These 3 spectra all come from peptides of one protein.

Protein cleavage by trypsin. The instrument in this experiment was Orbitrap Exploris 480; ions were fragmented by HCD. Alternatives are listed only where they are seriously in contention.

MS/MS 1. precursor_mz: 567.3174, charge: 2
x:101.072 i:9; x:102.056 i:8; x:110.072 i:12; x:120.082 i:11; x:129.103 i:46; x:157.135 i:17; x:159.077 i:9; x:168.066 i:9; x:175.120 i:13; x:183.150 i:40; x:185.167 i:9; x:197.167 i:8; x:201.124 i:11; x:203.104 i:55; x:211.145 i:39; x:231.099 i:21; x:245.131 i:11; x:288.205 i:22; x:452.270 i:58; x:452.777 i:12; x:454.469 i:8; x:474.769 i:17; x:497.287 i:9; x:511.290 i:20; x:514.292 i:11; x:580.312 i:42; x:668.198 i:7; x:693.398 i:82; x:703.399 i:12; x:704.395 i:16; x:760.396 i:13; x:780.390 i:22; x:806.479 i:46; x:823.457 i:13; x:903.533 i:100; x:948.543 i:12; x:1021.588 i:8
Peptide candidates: {"TEPLLYELR": 0.99}
Assignments: 102.056 immonium E | 175.120 y1 | 183.150 internal PL-CO | 203.104 a2 | 211.145 internal PL | 231.099 b2 | 288.205 y2 | 452.270 y7²⁺ | 580.312 y4 | 693.398 y5 | 806.479 y6 | 903.533 y7

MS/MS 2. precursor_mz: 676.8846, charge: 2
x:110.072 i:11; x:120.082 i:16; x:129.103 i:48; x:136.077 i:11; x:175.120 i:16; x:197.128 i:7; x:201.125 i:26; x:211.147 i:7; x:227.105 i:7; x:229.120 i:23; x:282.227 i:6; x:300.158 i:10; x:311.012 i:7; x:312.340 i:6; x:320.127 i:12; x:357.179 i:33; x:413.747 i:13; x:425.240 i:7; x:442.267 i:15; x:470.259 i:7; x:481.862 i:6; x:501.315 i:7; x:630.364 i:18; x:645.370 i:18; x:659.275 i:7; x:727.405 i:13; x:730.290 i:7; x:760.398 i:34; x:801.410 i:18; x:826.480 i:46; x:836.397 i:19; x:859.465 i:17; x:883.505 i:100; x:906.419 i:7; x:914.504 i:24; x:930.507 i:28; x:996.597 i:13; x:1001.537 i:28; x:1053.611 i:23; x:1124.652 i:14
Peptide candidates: {"DLAGLGPVEAAALR": 0.99}
Assignments: 175.120 y1 | 197.128 internal PV | 201.125 a2 | 229.120 b2 | 300.158 b3 | 357.179 b4 | 413.747 y8²⁺ | 442.267 a5 | 470.259 b5 | 501.315 y5 | 630.364 y6 | 826.480 y8 | 883.505 y9 | 996.597 y10 | 1053.611 y11 | 1124.652 y12
Likely interfering peptide: KIGFEPELLAAVDEVNKR (3+, m/z 676.71): 645.370 y5 | 760.398 y6 | 859.465 y7 | 914.504 b8 | 930.507 y8 | 1001.537 y9

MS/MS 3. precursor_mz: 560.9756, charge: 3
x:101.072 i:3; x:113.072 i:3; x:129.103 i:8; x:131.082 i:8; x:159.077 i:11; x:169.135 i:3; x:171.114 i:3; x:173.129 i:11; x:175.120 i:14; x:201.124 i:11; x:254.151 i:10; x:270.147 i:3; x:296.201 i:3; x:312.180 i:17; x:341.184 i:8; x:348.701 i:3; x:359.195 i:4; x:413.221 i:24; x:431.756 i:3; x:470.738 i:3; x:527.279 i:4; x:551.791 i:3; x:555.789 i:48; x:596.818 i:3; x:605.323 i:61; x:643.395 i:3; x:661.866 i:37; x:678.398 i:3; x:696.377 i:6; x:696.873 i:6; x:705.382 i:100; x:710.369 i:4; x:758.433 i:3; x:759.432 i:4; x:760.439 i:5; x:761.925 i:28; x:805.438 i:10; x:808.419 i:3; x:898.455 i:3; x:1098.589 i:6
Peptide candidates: {"ASLSLVGLDERVEHR": 0.99}
Assignments: 131.082 a2 | 159.077 b2 | 171.114 internal GL | 173.129 internal SL-CO | 175.120 y1 | 201.124 internal SL | 254.151 b3-H2O | 312.180 y2 | 341.184 b4-H2O | 348.701 y5²⁺ | 359.195 b4 | 413.221 y6²⁺ | 470.738 y7²⁺ | 527.279 y8²⁺ | 555.789 y9²⁺ | 605.323 y10²⁺ | 661.866 y11²⁺ | 696.377 y12-H2O²⁺ | 696.873 y12-NH3²⁺ | 705.382 y12²⁺ | 761.925 y13²⁺ | 805.438 y14²⁺

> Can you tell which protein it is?
ABC transporter ATP-binding protein (C3Y92_03385, A0A4P6HIH9, Solidesulfovibrio carbinolicus).

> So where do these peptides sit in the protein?
TEPLLYELR (2-10), DLAGLGPVEAAALR (73-86), ASLSLVGLDERVEHR (129-143).

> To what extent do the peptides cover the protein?
Coverage by residue: 38 of 233 (16%).